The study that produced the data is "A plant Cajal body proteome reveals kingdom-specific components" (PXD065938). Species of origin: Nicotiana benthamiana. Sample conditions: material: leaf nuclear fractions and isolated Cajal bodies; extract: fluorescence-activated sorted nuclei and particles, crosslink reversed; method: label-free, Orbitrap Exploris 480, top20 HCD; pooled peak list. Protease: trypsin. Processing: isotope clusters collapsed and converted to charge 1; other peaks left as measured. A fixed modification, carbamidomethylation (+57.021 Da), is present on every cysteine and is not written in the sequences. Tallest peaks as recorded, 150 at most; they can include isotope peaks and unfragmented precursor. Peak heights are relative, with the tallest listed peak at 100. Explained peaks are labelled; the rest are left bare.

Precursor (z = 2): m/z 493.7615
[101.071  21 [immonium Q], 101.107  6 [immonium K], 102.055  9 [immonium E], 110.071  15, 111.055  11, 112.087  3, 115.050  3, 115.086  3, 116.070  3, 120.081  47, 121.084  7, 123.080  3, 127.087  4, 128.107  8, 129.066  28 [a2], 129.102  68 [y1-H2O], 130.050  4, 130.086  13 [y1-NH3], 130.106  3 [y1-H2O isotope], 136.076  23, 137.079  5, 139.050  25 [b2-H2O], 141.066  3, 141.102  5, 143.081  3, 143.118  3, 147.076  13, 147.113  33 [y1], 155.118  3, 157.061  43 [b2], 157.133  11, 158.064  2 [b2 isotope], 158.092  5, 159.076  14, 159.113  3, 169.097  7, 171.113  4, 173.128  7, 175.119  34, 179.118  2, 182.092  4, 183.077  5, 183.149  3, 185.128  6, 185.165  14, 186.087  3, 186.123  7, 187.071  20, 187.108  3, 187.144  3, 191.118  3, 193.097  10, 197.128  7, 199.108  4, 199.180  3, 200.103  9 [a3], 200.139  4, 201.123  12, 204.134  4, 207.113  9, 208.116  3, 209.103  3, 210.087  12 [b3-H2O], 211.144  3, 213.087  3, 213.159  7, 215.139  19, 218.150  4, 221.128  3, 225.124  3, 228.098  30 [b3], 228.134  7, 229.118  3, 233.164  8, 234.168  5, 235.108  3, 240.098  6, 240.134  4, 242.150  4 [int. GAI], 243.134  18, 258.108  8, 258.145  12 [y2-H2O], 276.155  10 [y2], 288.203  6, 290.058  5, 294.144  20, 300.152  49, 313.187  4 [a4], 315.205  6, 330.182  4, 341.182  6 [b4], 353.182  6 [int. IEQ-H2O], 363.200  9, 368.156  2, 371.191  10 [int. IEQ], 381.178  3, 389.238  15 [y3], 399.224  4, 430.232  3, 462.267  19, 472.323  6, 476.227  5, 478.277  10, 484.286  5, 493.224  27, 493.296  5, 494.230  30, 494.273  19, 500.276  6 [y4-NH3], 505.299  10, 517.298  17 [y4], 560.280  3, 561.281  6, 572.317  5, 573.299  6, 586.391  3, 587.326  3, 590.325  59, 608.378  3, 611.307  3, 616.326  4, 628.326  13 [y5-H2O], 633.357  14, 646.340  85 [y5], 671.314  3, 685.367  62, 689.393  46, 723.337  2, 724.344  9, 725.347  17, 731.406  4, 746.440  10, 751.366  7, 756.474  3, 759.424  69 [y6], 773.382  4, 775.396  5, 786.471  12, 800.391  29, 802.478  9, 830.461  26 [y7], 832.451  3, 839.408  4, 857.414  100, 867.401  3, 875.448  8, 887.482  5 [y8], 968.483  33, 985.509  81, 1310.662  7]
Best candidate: [+42.0106]-GGAIEQLEK (80%); or another sequence or form (20%)
Observed mass: 985.508 Da